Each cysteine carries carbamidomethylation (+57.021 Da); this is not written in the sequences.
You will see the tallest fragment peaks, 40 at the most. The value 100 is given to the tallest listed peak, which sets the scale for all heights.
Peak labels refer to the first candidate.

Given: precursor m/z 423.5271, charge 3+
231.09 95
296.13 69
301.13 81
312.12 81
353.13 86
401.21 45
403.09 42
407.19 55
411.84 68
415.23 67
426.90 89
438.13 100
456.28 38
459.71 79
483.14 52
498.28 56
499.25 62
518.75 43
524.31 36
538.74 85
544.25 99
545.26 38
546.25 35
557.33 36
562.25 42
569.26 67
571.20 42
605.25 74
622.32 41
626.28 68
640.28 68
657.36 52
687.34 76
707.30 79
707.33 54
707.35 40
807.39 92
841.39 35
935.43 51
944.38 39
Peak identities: y3 +EMK = 407.19 | y4 +H = 544.25 | y7 +EVY = 935.43 | y8(2+) +T = 518.75 | y9(2+) +T = 569.26 | b5 = 562.25 | y7-NH3(2+) = 459.71 | b6-H2O = 707.30
First choice: MTTEVYHEMK [99%]
Mass error: +1.4 ppm; Share of listed intensity explained: 21%; Bonds covered: 6 of 9; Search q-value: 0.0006; From protein: Enolase (eno, A0ABY6HQ76); Protein's organism: Candidatus Lokiarchaeum; Precursor neutral mass: 1267.559 Da; Order taken from the database: E4-V5, E8-K10

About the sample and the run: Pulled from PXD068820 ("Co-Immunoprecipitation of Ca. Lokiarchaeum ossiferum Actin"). Sample organism: Candidatus Lokiarchaeum ossiferum. The study asks which proteins interact with the archaeal actin homologue (Lokiactin) in the Asgard archaeon Candidatus Lokiarchaeum ossiferum, as part of work on actin-dependent protrusion dynamics and crawling motility. Formaldehyde-crosslinked enrichment cultures were lysed, and Lokiactin complexes were immunoprecipitated with an anti-Lokiactin antibody, with IgG beads as the negative control, in replicate pull-downs. Experimental condition: material: formaldehyde-crosslinked cell lysate; treatment: anti-Lokiactin antibody pull-down; extract: immunoprecipitation, on-bead digest. Proteolysis was carried out with trypsin. Measurements were performed with timsTOF HT as the instrument.